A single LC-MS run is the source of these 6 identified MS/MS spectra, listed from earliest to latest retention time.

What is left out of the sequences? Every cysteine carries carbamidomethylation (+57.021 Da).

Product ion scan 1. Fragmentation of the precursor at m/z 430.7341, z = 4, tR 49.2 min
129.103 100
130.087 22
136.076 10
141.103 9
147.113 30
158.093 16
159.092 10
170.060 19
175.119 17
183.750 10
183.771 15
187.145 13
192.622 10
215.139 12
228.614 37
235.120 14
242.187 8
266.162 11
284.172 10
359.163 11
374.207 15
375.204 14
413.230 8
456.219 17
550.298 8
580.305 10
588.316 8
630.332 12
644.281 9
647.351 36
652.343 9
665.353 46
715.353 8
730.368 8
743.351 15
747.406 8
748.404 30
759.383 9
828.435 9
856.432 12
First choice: APSRN(deam)GMVLKPHFHK
Reliability: strong, 90%
Chemical formula: C77H122N24O19S
Monoisotopic mass: 1718.9039 Da
Precursor mass error: +2.0 ppm
Backbone bonds with an ion: 4 of 14
Organism: Homo sapiens
Neutral mass: 1718.907 Da
Residues whose order the peaks leave open: P2-K10, P11-F13
Annotated peaks: 147.113 [y1], 284.172 [y2], 665.353 [y5], 550.298 [y14 3+], 129.103 [y1-H2O], 130.087 [y1-NH3], 266.162 [y2-H2O], 413.230 [y3-H2O], 141.103 [a2]

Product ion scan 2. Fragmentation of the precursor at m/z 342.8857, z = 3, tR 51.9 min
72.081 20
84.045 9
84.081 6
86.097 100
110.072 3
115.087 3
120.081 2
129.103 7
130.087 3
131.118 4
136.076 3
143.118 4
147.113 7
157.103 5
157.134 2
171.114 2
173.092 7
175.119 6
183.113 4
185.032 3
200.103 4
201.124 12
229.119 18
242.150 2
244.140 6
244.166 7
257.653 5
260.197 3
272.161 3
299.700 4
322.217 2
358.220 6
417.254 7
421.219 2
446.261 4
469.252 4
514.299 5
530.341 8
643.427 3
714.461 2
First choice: LQAALINRK
Reliability: very strong, 99%
Chemical formula: C45H83N15O12
Monoisotopic mass: 1025.6346 Da
Precursor mass error: +0.7 ppm
Backbone bonds with an ion: 6 of 8
Organism: Homo sapiens
Neutral mass: 1025.635 Da
Residues whose order the peaks leave open: L1-Q2, N7-R8
Annotated peaks: 147.113 [y1], 417.254 [y3], 530.341 [y4], 643.427 [y5], 322.217 [y5 2+], 714.461 [y6], 242.150 [b2], 129.103 [y1-H2O], 130.087 [y1-NH3], 200.103 [QA internal], 84.045 [imm(Q-NH3)], 84.081 [imm(K-NH3)], 86.097 [imm(L/I)]

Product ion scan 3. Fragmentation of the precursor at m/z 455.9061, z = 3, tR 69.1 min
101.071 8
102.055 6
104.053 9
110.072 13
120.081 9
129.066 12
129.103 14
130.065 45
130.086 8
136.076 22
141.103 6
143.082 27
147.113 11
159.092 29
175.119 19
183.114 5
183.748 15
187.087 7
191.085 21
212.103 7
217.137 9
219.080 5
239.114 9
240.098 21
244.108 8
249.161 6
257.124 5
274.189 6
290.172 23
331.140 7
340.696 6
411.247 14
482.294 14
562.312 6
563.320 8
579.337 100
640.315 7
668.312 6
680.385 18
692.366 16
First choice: QQVSGWTPAHVR
Reliability: very strong, 99%
Chemical formula: C60H92N20O17
Monoisotopic mass: 1364.6949 Da
Precursor mass error: +1.1 ppm
Backbone bonds with an ion: 6 of 11
Organism: Homo sapiens
Neutral mass: 1364.696 Da
Residues whose order the peaks leave open: V3-W6, P8-A9
Annotated peaks: 175.119 [y1], 274.189 [y2], 411.247 [y3], 579.337 [y5], 290.172 [y5 2+], 680.385 [y6], 340.696 [y6 2+], 257.124 [b2], 562.312 [y5-NH3], 239.114 [b2-H2O], 240.098 [b2-NH3], 668.312 [b6-H2O], 101.071 [a1], 244.108 [GW internal], 331.140 [SGW internal], 110.072 [imm(H)], 159.092 [imm(W)]

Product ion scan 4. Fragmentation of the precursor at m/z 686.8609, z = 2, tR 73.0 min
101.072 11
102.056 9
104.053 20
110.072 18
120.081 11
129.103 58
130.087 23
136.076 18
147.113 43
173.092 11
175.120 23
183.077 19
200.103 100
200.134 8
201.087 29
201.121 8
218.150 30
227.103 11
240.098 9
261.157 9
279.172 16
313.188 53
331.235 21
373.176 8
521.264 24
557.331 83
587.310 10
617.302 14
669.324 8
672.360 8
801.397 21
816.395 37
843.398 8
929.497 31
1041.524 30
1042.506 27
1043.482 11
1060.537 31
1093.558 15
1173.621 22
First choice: AQLMKEDPELAK
Reliability: very strong, 99%
Chemical formula: C59H101N15O20S
Monoisotopic mass: 1371.7068 Da
Precursor mass error: +0.3 ppm
Backbone bonds with an ion: 9 of 11
Organism: Homo sapiens
Neutral mass: 1371.707 Da
Residues whose order the peaks leave open: A1-Q2, P8-E9
Annotated peaks: 147.113 [y1], 218.150 [y2], 331.235 [y3], 557.331 [y5], 672.360 [y6], 801.397 [y7], 929.497 [y8], 1060.537 [y9], 1173.621 [y10], 587.310 [y10 2+], 200.103 [b2], 313.188 [b3], 816.395 [b7], 129.103 [y1-H2O], 130.087 [y1-NH3], 201.121 [y2-NH3], 183.077 [b2-NH3], 227.103 [PE internal], 373.176 [KED internal], 101.072 [imm(Q)], 102.056 [imm(E)], 104.053 [imm(M)]

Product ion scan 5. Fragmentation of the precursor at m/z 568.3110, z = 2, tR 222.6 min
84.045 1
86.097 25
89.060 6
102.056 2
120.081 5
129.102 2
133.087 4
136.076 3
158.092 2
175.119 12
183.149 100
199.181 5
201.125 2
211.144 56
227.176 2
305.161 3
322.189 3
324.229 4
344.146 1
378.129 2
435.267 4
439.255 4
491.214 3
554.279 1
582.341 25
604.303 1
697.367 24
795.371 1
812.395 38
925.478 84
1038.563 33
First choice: PLLDDFLFR
Reliability: very strong, 99%
Chemical formula: C55H82N12O14
Monoisotopic mass: 1134.6073 Da
Precursor mass error: +0.1 ppm
Backbone bonds with an ion: 8 of 8
Organism: Homo sapiens
Neutral mass: 1134.607 Da
Residues whose order the peaks leave open: none
Annotated peaks: 175.119 [y1], 322.189 [y2], 435.267 [y3], 582.341 [y4], 697.367 [y5], 812.395 [y6], 925.478 [y7], 1038.563 [y8], 211.144 [b2], 324.229 [b3], 439.255 [b4], 554.279 [b5], 158.092 [y1-NH3], 305.161 [y2-NH3], 795.371 [y6-NH3], 183.149 [a2], 199.181 [LL-CO internal], 227.176 [LL internal], 344.146 [LDD internal], 378.129 [DDF internal], 491.214 [LDDF internal], 86.097 [imm(L/I)], 120.081 [imm(F)]

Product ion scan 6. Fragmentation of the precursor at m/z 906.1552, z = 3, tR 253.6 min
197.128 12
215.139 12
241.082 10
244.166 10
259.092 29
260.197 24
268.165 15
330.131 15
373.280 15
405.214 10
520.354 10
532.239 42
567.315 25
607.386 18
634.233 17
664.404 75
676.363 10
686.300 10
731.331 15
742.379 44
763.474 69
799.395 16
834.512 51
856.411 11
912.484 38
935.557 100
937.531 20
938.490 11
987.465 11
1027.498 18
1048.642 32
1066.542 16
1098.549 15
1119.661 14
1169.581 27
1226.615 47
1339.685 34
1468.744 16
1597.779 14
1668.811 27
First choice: (pyro)-QKYEPLGLDAAGIEEAITAVGSFILK
Reliability: very strong, 99%
Chemical formula: C125H198N28O39
Monoisotopic mass: 2715.4371 Da
Precursor mass error: +2.5 ppm
Backbone bonds with an ion: 20 of 25
Organism: Homo sapiens
Neutral mass: 2715.444 Da
Residues whose order the peaks leave open: Q1-E4, P5-L6, L25-K26
Annotated peaks: 260.197 [y2], 373.280 [y3], 520.354 [y4], 607.386 [y5], 664.404 [y6], 763.474 [y7], 834.512 [y8], 935.557 [y9], 1048.642 [y10], 1119.661 [y11], 532.239 [b4], 742.379 [b6], 799.395 [b7], 912.484 [b8], 1027.498 [b9], 1098.549 [b10], 1169.581 [b11], 1226.615 [b12], 1339.685 [b13], 1468.744 [b14], 1597.779 [b15], 1668.811 [b16], 197.128 [IT-H2O internal], 215.139 [IT internal], 241.082 [EE-H2O internal], 259.092 [EE internal], 268.165 [PLG internal], 330.131 [EEA internal], 405.214 [GSFI internal], 567.315 [PLGLDA internal]

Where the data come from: The sample originates from Homo sapiens. Experimental condition: material: high-grade serous ovarian tumour tissue; clinical group: high-grade serous ovarian cancer. enzyme=trypsin. These are HCD spectra.